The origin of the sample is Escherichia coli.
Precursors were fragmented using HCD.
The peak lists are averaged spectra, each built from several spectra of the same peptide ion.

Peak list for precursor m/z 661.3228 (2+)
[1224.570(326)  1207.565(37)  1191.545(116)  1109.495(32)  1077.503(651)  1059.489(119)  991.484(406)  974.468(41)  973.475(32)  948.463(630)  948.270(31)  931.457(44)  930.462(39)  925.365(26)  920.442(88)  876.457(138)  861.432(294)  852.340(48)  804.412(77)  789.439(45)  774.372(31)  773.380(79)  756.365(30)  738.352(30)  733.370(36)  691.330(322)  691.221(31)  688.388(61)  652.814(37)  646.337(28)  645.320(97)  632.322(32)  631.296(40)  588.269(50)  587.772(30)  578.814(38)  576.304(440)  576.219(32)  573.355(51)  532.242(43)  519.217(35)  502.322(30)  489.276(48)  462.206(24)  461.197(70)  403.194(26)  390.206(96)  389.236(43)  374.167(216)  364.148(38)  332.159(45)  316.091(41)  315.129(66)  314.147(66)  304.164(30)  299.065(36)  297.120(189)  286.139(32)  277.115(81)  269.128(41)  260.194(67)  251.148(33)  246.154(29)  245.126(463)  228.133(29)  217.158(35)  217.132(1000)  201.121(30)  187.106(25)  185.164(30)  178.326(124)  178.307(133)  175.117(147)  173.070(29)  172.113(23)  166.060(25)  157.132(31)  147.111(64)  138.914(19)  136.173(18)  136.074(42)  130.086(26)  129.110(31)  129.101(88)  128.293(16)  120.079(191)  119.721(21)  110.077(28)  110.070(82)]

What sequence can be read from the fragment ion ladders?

For the precursor at m/z 661.3228 in charge state 2+, the neutral mass is 1320.631 Da.

y ladder, read from the C-terminal end, beginning with water plus a proton (19.018):
y1 175.117: +156.099 = R
y2 246.154: +71.037 = A
y4 390.206: +144.052 = maybe G + S; order not shown
y5 489.276: +99.070 = V
y6 576.304: +87.028 = S
y7 691.330: +115.026 = D
y8 804.412: +113.082 = L/I
y9 861.432: +57.020 = G
y10 948.463: +87.031 = S
y11 1077.503: +129.040 = E
y12 1224.570: +147.067 = F
Gap between the last y ion and the whole peptide (MH+): 97.07 = P

Take a proton (1.007) as the start and read the b series from the N-terminus:
b2 245.126: +244.119 = maybe F + P, or L/I + M; order not shown
b3 374.167: +129.041 = E
b4 461.197: +87.030 = S
b6 631.296: +170.099 = maybe A + V, or G + L/I; order not shown

Reading, N- to C-terminus: PFESGLDSV{144.052}AR (unresolved stretches are given as masses). Mass does not tell L from I, so L stands for either.

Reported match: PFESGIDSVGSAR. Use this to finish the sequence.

Gap 144.052 -> GS (144.053)
Whole peptide: calculated 1320.631 Da, measured 1320.631.

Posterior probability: 99%
Peak annotations: 217.13 is a2, 1077.50 is y11, 948.46 is y10, 245.13 is b2, 576.30 is y6, 1224.57 is y12, 691.33 is y7, 861.43 is y9, 374.17 is b3, 120.08 is immonium F, 175.12 is y1, 1059.49 is y11-H2O, 390.21 is y4, 277.12 is internal FE, 804.41 is y8, 461.20 is b4, 489.28 is y5, 931.46 is y10-H2O iso1, 631.30 is b6, 930.46 is y10-H2O, 364.15 is internal FES, 286.14 is internal GID, 129.11 is immonium R, 246.15 is y2, 187.11 is internal SV, 462.21 is b4 iso1